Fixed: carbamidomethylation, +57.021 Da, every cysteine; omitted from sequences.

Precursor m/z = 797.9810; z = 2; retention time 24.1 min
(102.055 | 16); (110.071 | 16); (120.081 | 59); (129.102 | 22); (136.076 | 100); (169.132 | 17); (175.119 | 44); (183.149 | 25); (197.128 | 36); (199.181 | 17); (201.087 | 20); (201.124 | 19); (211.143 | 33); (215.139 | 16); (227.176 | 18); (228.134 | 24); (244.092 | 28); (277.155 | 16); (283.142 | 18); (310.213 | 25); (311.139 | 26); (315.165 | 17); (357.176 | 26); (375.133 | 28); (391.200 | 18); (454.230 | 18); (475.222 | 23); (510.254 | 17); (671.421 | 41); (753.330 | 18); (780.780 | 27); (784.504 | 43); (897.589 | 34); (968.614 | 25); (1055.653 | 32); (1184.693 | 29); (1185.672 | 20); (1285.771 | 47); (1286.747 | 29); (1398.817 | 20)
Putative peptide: VPLTESAILGVINLR (firm)
Theoretical neutral mass: 1593.9454 Da
Backbone bonds with an ion: 9 of 14
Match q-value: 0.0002
Source protein: Chemotaxis protein CheW (VC_1402, Q9KS58)
Protein positions: 223-237
Protein's organism: Vibrio cholerae
Residues whose order the peaks leave open: V1-P2, G10-L14
Peak identities: 102.055 imm. E; 169.132 a2; 175.119 y1; 197.128 b2; 310.213 b3; 671.421 y6; 784.504 y7; 897.589 y8; 968.614 y9; 1055.653 y10; 1184.693 y11; 1285.771 y12; 1398.817 y13

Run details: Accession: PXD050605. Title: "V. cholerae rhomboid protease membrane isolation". The specimen is from Vibrio cholerae O1 biovar El Tor str. N16961. enzyme=trypsin. Spectrometer: Orbitrap Fusion Lumos.